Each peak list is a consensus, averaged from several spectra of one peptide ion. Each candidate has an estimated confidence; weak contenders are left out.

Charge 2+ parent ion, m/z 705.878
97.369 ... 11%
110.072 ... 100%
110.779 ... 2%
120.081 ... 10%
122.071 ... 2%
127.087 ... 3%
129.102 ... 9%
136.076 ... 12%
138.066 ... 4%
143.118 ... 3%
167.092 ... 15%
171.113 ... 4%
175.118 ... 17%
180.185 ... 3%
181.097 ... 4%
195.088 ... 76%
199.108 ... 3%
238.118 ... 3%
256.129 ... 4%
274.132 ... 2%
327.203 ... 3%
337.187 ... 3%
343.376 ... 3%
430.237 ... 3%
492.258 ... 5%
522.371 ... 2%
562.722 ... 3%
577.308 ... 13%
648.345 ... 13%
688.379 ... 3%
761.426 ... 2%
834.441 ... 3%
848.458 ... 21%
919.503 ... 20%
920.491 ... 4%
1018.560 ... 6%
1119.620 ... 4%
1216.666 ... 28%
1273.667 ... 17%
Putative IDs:
- HGPTVASLAPTFGR, 0.99
Mods: none
Molecular formula: C63H99N19O18
Assigned peaks: 110.072 = Imm-H; 120.081 = Imm-F; 143.118 = int VA-CO; 167.092 = a2; 171.113 = int VA; 175.118 = y1; 181.097 = int PT-H2O; 195.088 = b2; 199.108 = int PT; 238.118 = int GPT-H2O; 256.129 = int GPT; 274.132 = b3-H2O; 492.258 = b5; 577.308 = y5; 648.345 = y6; 761.426 = y7; 834.441 = b9; 848.458 = y8; 919.503 = y9; 920.491 = y9 M+1; 1018.560 = y10; 1119.620 = y11; 1216.666 = y12; 1273.667 = y13

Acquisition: Organism of origin: Escherichia coli. Tandem mass spectra were obtained by HCD.